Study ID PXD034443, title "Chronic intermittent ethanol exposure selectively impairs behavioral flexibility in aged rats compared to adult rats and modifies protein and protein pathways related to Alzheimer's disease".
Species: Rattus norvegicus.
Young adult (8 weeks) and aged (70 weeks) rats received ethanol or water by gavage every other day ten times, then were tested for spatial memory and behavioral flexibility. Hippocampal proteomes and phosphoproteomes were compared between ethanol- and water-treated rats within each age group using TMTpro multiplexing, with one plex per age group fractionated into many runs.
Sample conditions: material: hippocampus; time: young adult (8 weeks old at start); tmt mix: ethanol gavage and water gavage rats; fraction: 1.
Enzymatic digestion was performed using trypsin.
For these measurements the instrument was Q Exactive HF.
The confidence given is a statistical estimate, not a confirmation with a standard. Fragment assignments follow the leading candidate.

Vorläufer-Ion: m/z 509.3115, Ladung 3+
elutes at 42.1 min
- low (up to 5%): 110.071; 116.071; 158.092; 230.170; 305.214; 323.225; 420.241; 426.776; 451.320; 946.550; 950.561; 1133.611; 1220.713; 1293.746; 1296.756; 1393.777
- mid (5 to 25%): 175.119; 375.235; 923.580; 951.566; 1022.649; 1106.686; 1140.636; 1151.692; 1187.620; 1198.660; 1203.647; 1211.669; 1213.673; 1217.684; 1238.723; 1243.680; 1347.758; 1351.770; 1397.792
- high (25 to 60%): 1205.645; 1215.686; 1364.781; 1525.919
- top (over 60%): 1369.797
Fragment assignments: 175.119 -> y_1, 375.235 -> y_3, 1106.686 -> y_7, 420.241 -> b_1, 426.776 -> b_2^2, 923.580 -> b_3, 1022.649 -> b_4, 1151.692 -> b_5, 1238.723 -> b_6, 158.092 -> y_1-17, 1220.713 -> b_6-18, 1525.919 -> p, 305.214 -> intact tag
Candidate: [+304.2071]-DK[+304.2071]AVESLR
P(correct): 0.90
Runners-up: none in contention
Modified residues: a TMTpro tag on the N-terminus and a TMTpro tag on K2; Calculated monoisotopic mass: 1524.9121 Da; Intensity explained: 27%; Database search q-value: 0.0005